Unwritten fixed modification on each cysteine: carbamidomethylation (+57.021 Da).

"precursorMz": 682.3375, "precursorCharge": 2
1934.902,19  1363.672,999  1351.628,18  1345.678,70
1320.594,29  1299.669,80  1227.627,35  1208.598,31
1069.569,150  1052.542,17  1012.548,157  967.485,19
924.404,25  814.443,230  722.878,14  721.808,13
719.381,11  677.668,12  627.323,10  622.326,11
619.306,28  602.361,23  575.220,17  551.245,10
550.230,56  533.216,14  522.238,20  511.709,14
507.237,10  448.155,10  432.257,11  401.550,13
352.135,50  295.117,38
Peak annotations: 432.26 (y4); 602.36 (y6 +AV); 814.44 (y8 +PD); 1012.55 (y10 +PT); 1069.57 (y11 +G); 352.14 (b3 +M[+15.9949]FG); 550.23 (b5 +PT); 1052.54 (y11-NH3); 522.24 (a5); 1363.67 (precursor)
First choice: M[+15.9949]FGPTPDAVSVAR (90%)
Formula: C59H94N16O19S
Mass error: +0.2 ppm
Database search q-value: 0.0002
Residues the ladder does not order: M1-F2, P4-T5, P6-D7, A8-V9, S10-R13

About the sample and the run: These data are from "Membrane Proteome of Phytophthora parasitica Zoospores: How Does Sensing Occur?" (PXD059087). The biological material was derived from Phytophthora nicotianae. Proteolysis was carried out with trypsin. Acquisition instrument: timsTOF Pro.